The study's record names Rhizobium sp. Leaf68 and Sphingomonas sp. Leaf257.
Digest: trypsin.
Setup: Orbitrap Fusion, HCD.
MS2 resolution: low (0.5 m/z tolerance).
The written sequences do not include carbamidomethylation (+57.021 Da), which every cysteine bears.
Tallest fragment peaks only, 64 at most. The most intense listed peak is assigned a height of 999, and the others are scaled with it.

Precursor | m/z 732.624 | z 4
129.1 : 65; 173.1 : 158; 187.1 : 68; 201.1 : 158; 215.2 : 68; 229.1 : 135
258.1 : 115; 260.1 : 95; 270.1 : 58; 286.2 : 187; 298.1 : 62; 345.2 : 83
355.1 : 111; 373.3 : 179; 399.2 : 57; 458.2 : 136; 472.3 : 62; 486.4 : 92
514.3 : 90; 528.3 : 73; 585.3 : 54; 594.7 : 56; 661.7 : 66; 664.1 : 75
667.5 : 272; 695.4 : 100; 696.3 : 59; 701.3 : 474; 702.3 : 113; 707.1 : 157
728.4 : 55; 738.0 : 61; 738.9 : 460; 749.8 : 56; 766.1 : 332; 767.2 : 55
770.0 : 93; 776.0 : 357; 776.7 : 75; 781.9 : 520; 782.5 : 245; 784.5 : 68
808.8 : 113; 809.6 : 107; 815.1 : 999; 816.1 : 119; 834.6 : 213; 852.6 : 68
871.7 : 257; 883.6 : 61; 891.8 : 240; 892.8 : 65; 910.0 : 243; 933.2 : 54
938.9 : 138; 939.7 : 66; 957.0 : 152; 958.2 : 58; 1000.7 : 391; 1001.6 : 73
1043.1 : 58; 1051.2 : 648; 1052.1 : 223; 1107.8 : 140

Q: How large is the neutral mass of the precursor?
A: Multiplying (m/z − 1.00728) by 4 gives a neutral mass of 2926.467 Da.

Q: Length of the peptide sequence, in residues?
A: 27 amino acid residues.

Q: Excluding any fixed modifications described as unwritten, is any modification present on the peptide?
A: No, none.

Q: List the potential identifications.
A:
* LSDGLVEITSMNHGFAVERETLPANAR	high

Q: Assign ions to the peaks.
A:
| m/z | ion |
|---|---|
| 173.1 | a(2) |
| 201.1 | b(2) |
| 229.1 | y(2)-NH3 |
| 298.1 | b(3)-H2O |
| 345.2 | a(4) |
| 355.1 | b(4)-H2O |
| 373.3 | b(4) |
| 458.2 | a(5) |
| 486.4 | b(5) |
| 514.3 | y(9)²⁺ |
| 528.3 | y(5) |
| 585.3 | b(6) |
| 664.1 | y(12)²⁺ |
| 667.5 | y(18)³⁺ |
| 701.3 | y(19)³⁺ |
| 738.9 | y(20)³⁺ |
| 766.1 | y(14)²⁺ |
| 781.9 | y(21)³⁺ |
| 815.1 | y(22)³⁺ |
| 834.6 | y(15)²⁺ |
| 852.6 | y(23)³⁺ |
| 871.7 | y(8) or y(24)³⁺ |
| 891.8 | y(16)²⁺ |
| 910.0 | y(25)³⁺ |
| 938.9 | y(26)³⁺ |
| 957.0 | y(17)²⁺ |
| 1000.7 | y(18)²⁺ |
| 1051.2 | y(19)²⁺ |
| 1107.8 | y(20)²⁺ |

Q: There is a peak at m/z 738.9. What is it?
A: m/z 738.9 corresponds to y(20)³⁺, i.e. the last 20 residues (ITSMNHGFAVERETLPANAR), charge 3+.

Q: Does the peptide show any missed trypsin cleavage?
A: 1 missed, following R19.